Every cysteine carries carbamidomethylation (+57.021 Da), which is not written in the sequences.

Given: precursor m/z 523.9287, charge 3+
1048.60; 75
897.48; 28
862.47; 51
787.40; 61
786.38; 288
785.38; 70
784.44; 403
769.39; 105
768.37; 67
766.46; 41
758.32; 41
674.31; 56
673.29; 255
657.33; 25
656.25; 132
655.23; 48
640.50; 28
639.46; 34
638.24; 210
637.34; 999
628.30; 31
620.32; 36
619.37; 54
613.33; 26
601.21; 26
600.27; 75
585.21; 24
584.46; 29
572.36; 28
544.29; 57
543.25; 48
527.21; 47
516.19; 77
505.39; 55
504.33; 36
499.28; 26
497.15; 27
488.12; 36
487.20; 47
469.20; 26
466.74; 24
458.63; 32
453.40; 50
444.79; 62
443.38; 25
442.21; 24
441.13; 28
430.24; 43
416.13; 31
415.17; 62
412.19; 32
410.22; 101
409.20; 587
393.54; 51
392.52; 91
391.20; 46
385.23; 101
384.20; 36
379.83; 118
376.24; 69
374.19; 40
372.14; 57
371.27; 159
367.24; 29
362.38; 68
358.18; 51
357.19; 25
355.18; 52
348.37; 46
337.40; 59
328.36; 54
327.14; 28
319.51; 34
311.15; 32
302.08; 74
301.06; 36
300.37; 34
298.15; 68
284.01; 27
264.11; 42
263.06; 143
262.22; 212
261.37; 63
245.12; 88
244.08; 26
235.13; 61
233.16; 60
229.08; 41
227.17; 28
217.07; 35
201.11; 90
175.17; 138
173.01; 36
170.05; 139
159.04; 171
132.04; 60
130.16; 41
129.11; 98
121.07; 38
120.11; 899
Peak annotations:
175.17,y1
262.22,y2
409.20,y3
637.34,y5
784.44,y6
392.52,y6++
897.48,y7
244.08,b2
544.29,b5
673.29,b6
786.38,b7
245.12,y2-NH3
391.20,y3-H2O
504.33,y4-H2O
619.37,y5-H2O
355.18,b3-NH3
412.19,b4-NH3
527.21,b5-NH3
656.25,b6-NH3
769.39,b7-NH3
120.11,imm F
159.04,imm W
410.22,y3 iso1
638.24,y5 iso1
657.33,b6-NH3 iso1
674.31,b6 iso1
785.38,y6 iso1
787.40,b7 iso1
Leading candidate: WGKGDELFDLFSR, very strong, 99%
Mods: none; Elemental formula: C73H104N18O21; Theoretical neutral mass: 1568.7623 Da; Cleavages seen: 8 of 12; Stretches of unproven order: W1-G2, K3-D5, D9-L10

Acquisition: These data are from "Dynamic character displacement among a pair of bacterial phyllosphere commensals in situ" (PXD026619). The study's record names Rhizobium sp. Leaf68 and Sphingomonas sp. Leaf257. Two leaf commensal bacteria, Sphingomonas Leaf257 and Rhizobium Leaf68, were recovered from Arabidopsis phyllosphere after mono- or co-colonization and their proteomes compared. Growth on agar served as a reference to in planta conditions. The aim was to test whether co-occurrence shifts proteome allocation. enzyme=trypsin. The measurements used Orbitrap Fusion as the mass spectrometer and HCD for fragmentation. Fragment tolerance: 0.5 m/z.